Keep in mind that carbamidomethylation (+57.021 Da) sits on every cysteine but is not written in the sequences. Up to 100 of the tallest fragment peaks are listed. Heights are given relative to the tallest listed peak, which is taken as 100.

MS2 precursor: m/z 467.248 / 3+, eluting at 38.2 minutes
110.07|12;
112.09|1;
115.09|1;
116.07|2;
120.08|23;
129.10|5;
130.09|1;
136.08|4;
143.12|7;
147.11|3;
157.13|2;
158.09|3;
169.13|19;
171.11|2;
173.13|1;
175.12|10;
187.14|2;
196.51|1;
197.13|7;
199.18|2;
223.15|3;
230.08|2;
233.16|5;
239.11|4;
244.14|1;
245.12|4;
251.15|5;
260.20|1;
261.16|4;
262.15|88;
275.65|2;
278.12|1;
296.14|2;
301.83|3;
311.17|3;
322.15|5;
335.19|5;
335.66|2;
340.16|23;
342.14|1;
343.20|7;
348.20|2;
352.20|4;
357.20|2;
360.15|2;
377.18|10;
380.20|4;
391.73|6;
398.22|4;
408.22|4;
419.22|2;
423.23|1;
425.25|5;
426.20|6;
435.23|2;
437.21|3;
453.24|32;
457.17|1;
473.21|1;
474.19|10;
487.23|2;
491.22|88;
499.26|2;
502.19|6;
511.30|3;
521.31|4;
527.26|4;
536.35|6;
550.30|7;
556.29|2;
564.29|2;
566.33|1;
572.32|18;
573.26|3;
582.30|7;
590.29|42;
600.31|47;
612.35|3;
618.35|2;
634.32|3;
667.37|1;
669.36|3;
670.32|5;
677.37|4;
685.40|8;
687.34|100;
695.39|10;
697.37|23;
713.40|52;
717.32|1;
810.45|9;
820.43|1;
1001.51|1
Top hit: TTHIFLPVNDSR
ID confidence: 0.99
Modified residues: none
Matched intensity: 82%
Protein match: Ubiquitin-like protease family profile domain-containing protein (SMACR_01423, A0A8S8ZVT2)
Precursor neutral mass: 1398.722 Da
Residues the ladder does not order: T1-H3
Peak annotations:
* 175.12 = y1
* 262.15 = y2
* 377.18 = y3
* 491.22 = y4
* 590.29 = y5
* 687.34 = y6
* 340.16 = b3
* 453.24 = b4
* 600.31 = b5
* 713.40 = b6
* 357.20 = b6^2+
* 810.45 = b7
* 158.09 = y1-17
* 244.14 = y2-18
* 245.12 = y2-17
* 360.15 = y3-17
* 473.21 = y4-18
* 474.19 = y4-17
* 573.26 = y5-17
* 670.32 = y6-17
* 335.66 = y6-17^2+
* 322.15 = b3-18
* 435.23 = b4-18
* 582.30 = b5-18
* 695.39 = b6-18
* 348.20 = b6-18^2+
* 425.25 = a4
* 572.32 = a5
* 685.40 = a6
* 169.13 = int(PV-28)
* 197.13 = int(PV)
* 223.15 = int(HI-28)
* 230.08 = int(ND)
* 233.16 = int(IF-28)
* 239.11 = int(TH)
* 251.15 = int(HI)
* 261.16 = int(IF)
* 311.17 = int(PVN)
* 352.20 = int(THI)
* 398.22 = int(HIF)
* 426.20 = int(PVND)
* 499.26 = int(THIF)
* 511.30 = int(HIFL)
* 110.07 = imm(H)
* 112.09 = imm(R-17)
* 120.08 = imm(F)

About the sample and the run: Sample: Sordaria macrospora. Sample details: strain: R19027 (wild type); genotype: wild type; genome: PRJNA391581; material: mycelium; time: 7 days; medium: BMM liquid medium; method: trypsin digestion, pH 8. enzyme=trypsin.